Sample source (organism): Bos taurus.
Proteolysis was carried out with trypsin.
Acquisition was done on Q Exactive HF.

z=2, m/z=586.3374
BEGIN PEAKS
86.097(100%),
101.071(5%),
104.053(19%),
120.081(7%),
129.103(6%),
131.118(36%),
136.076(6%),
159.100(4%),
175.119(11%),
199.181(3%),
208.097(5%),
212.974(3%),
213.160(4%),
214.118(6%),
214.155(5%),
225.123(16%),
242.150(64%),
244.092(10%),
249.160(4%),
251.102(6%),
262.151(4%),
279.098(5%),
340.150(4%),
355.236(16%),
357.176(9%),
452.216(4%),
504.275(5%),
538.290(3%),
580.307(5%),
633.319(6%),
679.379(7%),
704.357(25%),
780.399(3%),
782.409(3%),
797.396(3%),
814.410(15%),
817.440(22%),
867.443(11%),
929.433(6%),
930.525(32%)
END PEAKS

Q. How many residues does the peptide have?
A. The peptide is 10 residues long.

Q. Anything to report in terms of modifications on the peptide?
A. No modifications to list.

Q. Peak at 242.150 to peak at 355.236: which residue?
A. The match is leucine or isoleucine (L/I): gap 113.086, residue mass 113.084.

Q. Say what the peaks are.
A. y1 +R = 175.119, y2 +S = 262.151, y4 +LE = 504.275, y5 +E = 633.319, y6 +A = 704.357, y7 +I = 817.440, y8 +L = 930.525, b2 +LQ = 242.150, b3 +L = 355.236, b2-17 = 225.123, a2 = 214.155, immonium L/I = 86.097, immonium Q = 101.071

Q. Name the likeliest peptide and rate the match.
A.
  LQLIAELESR, probability 99%

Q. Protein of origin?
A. SURF1-like protein (SURF1, A0AAA9TQL6), residues 95 to 104.